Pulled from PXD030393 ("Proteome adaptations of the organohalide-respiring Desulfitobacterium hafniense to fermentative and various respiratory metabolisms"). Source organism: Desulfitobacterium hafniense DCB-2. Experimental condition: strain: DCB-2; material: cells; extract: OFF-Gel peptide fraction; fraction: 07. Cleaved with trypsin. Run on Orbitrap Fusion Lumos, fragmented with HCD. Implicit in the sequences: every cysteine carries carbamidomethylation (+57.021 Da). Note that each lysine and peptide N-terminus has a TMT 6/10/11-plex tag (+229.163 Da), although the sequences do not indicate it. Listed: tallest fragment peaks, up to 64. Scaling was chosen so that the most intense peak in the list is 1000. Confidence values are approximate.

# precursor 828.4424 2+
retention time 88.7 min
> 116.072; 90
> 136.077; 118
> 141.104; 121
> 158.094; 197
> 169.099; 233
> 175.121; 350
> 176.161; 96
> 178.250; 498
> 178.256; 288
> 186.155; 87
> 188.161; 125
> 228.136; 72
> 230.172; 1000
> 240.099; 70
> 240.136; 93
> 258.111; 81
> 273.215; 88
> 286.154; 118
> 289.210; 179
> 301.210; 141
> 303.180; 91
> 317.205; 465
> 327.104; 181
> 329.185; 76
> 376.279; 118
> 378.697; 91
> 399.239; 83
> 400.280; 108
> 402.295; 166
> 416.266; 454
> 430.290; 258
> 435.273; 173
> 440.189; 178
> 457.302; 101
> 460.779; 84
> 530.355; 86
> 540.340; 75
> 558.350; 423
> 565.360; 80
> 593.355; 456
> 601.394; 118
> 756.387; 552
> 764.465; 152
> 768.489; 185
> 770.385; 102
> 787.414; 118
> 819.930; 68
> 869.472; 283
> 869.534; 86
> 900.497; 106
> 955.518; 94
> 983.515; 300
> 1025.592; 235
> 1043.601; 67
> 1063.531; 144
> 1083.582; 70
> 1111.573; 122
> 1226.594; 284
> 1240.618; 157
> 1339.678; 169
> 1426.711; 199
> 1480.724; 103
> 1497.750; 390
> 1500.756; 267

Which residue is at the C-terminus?
That is arginine (R).

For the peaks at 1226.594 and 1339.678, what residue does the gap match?
The gap amounts to 113.084; the matching residue is leucine or isoleucine (L/I) at residue mass 113.084.

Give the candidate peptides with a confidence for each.
1. SLYM(+31.99)LNQELGAR (90%)

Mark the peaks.
136.077 (imm(Y)) | 158.094 (y1-17) | 175.121 (y1) | 228.136 (internal LN) | 230.172 (cleaved tag) | 240.099 (internal QE-18) | 258.111 (internal QE) | 286.154 (y3-17) | 289.210 (a1) | 303.180 (y3) | 317.205 (b1) | 327.104 (internal YM(+31.99)) | 399.239 (y4-17) | 402.295 (a2) | 416.266 (y4) | 430.290 (b2) | 440.189 (internal LYM(+31.99)) | 565.360 (a3) | 593.355 (b3) | 756.387 (b4) | 770.385 (y7-17) | 787.414 (y7) | 819.930 (p-17^2) | 869.472 (b5) | 900.497 (y8) | 955.518 (a6) | 983.515 (b6) | 1063.531 (y9) | 1083.582 (a7) | 1111.573 (b7) | 1226.594 (y10) | 1240.618 (b8) | 1339.678 (y11)

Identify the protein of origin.
Ferritin (Dhaf_2260, B8FST0), residues 150 to 161.

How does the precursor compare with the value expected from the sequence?
Calculated m/z 828.4348 implies an error of +9.1 ppm.

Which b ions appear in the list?
b1, b2, b3, b4, b5, b6, b7 and b8.